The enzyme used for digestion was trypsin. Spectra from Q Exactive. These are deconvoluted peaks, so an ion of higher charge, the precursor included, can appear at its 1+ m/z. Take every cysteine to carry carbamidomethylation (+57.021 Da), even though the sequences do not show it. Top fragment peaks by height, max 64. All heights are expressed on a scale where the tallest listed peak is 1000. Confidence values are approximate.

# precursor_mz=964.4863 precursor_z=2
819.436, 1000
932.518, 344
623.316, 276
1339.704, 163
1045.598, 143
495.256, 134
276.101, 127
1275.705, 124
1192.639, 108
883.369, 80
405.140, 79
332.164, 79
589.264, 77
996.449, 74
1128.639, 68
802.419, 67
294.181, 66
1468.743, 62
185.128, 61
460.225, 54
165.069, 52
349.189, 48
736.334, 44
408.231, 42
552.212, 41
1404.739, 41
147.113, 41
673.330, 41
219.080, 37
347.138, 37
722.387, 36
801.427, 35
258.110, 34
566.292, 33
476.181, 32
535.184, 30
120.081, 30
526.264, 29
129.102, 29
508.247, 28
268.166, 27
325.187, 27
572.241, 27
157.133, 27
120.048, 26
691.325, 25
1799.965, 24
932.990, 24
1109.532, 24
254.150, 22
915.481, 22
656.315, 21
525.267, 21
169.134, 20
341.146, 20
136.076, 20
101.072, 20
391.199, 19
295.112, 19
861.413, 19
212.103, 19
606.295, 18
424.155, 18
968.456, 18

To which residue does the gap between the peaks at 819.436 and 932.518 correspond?
The gap comes to 113.082. The residue that fits is leucine or isoleucine (L/I), residue mass 113.084.

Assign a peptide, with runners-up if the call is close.
LAM(+15.99)QEFM(+15.99)ILPVGASNFK
Match confidence: 0.99
Other contenders: none in contention

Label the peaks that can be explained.
y8 819.436
y9 932.518
y6 623.316
y12 1339.704
y10 1045.598
y4 495.256
M(+15.99)Q internal 276.101
y12-CH4SO 1275.705
y11 1192.639
b7 883.369
M(+15.99)QE internal 405.140
b3 332.164
b5 589.264
b8 996.449
y11-CH4SO 1128.639
y2 294.181
y13 1468.743
b2 185.128
b4 460.225
b6 736.334
M(+15.99)QEF internal 552.212
y1 147.113
AM(+15.99) internal 219.080
AM(+15.99)Q internal 347.138
y7 722.387
y8-H2O 801.427
QE internal 258.110
y5 566.292
AM(+15.99)QE internal 476.181
imm F 120.081
PVGASN internal 526.264
y1-H2O 129.102
b3-CH4SO 268.166
PVGA internal 325.187
b5-NH3 572.241
a2 157.133
b9 1109.532
PVG internal 254.150
b5-CH4SO 525.267
imm Q 101.072
y3-NH3 391.199
FM(+15.99) internal 295.112
EFM(+15.99) internal 424.155
a8 968.456